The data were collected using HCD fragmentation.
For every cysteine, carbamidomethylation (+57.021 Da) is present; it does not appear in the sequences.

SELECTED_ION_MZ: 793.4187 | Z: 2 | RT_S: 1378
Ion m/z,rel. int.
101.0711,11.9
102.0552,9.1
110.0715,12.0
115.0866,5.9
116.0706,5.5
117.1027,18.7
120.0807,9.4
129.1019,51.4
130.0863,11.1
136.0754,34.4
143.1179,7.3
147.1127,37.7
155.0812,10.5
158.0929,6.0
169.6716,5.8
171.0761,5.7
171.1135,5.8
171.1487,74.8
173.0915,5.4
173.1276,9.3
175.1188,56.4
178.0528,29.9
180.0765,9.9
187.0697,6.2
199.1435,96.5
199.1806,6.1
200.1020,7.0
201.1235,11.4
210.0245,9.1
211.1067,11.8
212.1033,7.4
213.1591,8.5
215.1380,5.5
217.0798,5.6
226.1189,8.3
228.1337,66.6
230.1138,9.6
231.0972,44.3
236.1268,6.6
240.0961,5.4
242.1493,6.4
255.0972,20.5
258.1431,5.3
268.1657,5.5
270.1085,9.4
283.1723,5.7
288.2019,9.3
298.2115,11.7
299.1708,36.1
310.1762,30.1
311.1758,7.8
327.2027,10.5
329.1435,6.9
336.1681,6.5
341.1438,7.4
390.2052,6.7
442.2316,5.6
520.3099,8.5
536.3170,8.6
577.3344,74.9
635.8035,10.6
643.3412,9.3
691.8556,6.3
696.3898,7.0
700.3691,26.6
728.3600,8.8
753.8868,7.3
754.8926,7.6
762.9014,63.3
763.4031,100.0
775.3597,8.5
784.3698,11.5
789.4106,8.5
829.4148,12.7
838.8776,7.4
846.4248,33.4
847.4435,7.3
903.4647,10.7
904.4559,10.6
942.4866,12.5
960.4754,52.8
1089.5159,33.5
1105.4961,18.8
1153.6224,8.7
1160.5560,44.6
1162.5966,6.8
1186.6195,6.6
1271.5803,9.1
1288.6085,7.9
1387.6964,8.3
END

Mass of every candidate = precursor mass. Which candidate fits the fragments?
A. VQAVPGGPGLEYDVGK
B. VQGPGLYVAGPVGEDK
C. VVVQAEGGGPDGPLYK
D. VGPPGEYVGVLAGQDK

Option C, VVVQAEGGGPDGPLYK. Series b and y, matched ions: 4 for A, 3 for B, 14 for C and 2 for D.

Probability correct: 90%
Ions assigned: 147.1127: y1, 310.1762: y2, 520.3099: y4, 577.3344: y5, 789.4106: y7, 846.4248: y8, 903.4647: y9, 960.4754: y10, 1089.5159: y11, 1160.5560: y12, 1288.6085: y13, 1387.6964: y14, 199.1435: b2, 298.2115: b3, 129.1019: y1-H2O, 130.0863: y1-NH3, 829.4148: y8-NH3, 1271.5803: y13-NH3, 635.8035: y13-H2O(2+), 171.1487: a2, 212.1033: internal GGP, 268.1657: internal GPL, 270.1085: internal GPD, 299.1708: internal VQA, 327.2027: internal VVQ, 329.1435: internal QAE, 101.0711: Imm-Q, 102.0552: Imm-E, 136.0754: Imm-Y